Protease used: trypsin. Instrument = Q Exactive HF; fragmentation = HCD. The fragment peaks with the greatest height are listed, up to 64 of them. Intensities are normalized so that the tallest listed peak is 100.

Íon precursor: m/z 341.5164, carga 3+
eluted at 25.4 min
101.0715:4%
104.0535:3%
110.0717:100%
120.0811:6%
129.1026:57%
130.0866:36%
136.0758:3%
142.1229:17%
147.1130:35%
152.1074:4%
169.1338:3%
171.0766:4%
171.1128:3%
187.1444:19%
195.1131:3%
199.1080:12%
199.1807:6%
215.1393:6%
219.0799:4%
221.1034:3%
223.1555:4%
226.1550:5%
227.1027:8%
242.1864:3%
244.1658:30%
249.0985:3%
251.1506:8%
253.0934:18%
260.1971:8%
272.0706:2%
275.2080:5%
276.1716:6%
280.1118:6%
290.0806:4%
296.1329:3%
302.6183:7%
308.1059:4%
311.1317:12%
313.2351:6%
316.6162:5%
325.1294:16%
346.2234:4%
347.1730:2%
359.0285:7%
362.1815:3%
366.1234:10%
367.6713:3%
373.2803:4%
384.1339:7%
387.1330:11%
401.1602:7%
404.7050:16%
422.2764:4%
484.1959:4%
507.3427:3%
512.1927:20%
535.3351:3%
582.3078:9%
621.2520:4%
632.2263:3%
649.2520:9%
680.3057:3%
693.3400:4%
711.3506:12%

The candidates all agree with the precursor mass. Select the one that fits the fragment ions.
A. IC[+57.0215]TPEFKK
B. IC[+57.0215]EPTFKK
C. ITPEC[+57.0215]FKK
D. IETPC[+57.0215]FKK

Answer: C (ITPEC[+57.0215]FKK).

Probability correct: 99%
Marked peaks:
147.1130: y1 +K
275.2080: y2 +K
422.2764: y3 +F
582.3078: y4 +C[+57.0215]
711.3506: y5 +E
404.7050: y6²⁺ +P
215.1393: b2 +IT
129.1026: y1-H2O
130.0866: y1-NH3
693.3400: y5-H2O
347.1730: y5-H2O²⁺
187.1444: a2
387.1330: int(PEC[+57.0215])
120.0811: Imm-F